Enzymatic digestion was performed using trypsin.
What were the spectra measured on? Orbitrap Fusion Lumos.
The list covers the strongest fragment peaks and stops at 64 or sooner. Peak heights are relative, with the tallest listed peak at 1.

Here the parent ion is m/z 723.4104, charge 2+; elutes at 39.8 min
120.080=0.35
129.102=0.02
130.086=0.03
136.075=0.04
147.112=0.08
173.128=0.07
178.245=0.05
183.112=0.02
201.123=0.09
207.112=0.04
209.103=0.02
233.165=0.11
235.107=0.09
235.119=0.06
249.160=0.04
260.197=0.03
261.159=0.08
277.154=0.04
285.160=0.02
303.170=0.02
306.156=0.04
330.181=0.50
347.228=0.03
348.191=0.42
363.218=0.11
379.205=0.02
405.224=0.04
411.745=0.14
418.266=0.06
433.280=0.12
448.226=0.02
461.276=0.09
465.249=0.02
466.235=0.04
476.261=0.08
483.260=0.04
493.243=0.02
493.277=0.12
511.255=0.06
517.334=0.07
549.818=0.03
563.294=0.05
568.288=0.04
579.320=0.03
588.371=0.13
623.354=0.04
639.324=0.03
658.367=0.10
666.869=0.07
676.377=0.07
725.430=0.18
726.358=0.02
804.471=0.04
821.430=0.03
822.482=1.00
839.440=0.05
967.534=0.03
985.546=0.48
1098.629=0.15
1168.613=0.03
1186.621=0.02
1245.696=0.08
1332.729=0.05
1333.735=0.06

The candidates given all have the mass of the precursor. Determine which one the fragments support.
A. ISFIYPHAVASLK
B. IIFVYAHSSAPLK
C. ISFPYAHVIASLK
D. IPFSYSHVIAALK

A, namely ISFIYPHAVASLK. Count of matched b and y ions: 23 for A, 5 for B, 13 for C and 6 for D.

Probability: 0.99
Fragment ions:
- 120.08: immonium F
- 129.10: y1-H2O
- 130.09: y1-NH3
- 136.08: immonium Y
- 147.11: y1
- 173.13: a2
- 183.11: b2-H2O
- 201.12: b2
- 207.11: internal SF-CO
- 209.10: internal HA
- 233.17: internal FI-CO
- 235.11: internal SF
- 235.12: internal PH
- 249.16: internal IY-CO
- 260.20: y2
- 261.16: internal FI
- 277.15: internal IY
- 306.16: internal PHA
- 330.18: b3-H2O
- 347.23: y3
- 348.19: b3
- 363.22: y7++
- 379.21: internal HAVA
- 405.22: internal PHAV
- 411.75: y8++
- 418.27: y4
- 433.28: a4
- 461.28: b4
- 465.25: b8++
- 476.26: internal PHAVA
- 493.28: y9++
- 511.26: internal SFIY
- 517.33: y5
- 549.82: y10++
- 563.29: internal PHAVAS
- 588.37: y6
- 623.35: y11++
- 666.87: y12++
- 725.43: y7
- 804.47: y8-H2O
- 822.48: y8
- 967.53: y9-H2O
- 985.55: y9
- 1098.63: y10
- 1168.61: b11-H2O
- 1186.62: b11
- 1245.70: y11
- 1332.73: y12
- 1333.74: y12 isotope